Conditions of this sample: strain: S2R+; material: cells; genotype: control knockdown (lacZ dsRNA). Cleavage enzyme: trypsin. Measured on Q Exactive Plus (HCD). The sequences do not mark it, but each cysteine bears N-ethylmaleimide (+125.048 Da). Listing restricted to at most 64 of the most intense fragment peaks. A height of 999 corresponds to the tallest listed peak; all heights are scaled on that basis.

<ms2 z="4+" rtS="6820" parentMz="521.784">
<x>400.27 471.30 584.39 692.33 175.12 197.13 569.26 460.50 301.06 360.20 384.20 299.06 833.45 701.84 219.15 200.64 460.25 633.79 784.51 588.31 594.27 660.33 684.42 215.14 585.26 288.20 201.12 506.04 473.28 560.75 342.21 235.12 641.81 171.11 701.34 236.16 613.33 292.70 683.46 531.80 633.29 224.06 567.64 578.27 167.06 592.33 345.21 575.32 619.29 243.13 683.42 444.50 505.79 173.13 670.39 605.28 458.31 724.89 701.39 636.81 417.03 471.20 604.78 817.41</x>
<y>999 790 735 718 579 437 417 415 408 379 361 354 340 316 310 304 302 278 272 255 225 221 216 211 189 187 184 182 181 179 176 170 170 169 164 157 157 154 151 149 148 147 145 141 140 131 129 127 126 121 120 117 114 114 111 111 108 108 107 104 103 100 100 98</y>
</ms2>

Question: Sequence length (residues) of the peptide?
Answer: Residues: 18.

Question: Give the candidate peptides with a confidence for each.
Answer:
1. FVHFVGHM[Oxidation]ESITVLAPKR (0.99)

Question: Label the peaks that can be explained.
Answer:
175.12,y(1)
400.27,y(3)
200.64,y(3)^2
471.30,y(4)
236.16,y(4)^2
584.39,y(5)
292.70,y(5)^2
683.46,y(6)
784.51,y(7)
567.64,y(15)^3
613.33,y(16)^3
460.25,y(16)^4
384.20,b(3)
594.27,b(10)^2
701.34,b(12)^2
585.26,b(10)-H2O^2
641.81,b(11)-H2O^2
692.33,b(12)-H2O^2
219.15,a(2)
505.79,parent-CH4SO^4
173.13,internal SI-CO
197.13,internal IT-H2O
201.12,internal SI
215.14,internal IT
460.50,y(16)^4 isotope
506.04,parent-CH4SO^4 isotope
Apparently also in the isolation window: AYHEHIGGAGSGAGLLDIGGAR [z=4] - y(4) 360.20, y(5) 473.28, y(6) 588.31, y(7) 701.39